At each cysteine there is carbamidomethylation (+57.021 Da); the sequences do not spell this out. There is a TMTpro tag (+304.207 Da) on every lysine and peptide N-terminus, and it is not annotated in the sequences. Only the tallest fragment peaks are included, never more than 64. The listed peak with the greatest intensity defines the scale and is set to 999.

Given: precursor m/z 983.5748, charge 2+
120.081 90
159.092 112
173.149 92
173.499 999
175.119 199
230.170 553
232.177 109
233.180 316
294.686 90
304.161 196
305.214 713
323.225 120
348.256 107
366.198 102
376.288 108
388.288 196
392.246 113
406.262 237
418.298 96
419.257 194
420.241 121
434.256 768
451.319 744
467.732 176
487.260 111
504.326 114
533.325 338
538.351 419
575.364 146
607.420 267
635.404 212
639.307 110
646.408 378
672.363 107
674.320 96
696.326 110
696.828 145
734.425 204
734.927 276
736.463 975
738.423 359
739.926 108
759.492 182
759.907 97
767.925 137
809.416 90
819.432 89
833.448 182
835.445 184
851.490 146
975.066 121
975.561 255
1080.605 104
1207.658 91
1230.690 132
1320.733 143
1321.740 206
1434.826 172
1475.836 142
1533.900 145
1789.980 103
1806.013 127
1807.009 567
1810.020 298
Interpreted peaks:
ion	m/z
y1	451.32
y2	607.42
y3	736.46
y4	851.49
y7	1207.66
y8	1320.73
b1	434.26
b2	533.33
b3	646.41
b4	759.49
b8	1230.69
a1	406.26
p-NH3 2+	975.07
cleaved tag	305.21
p-NH3 2+ iso1	975.56
y8 iso1	1321.74
Best hit: EVLLQVEDERK, probability 0.99
Modifications: only the fixed ones
Molecular formula: C74[13C]14H150N18[15N]4O27
Precursor mass error: -2.1 ppm
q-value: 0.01
Source protein: Myosin-11 (Fragments) (Myh11, Q63862)
Taxon: Rattus norvegicus
Precursor neutral mass: 1965.135 Da
Residues whose order the peaks leave open: Q5-E7

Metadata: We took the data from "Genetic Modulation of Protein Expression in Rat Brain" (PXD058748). Origin (species): Rattus norvegicus. Recorded for this sample: material: whole brain. Enzyme used for proteolysis: trypsin. Instrument: Orbitrap Fusion; fragmentation: HCD.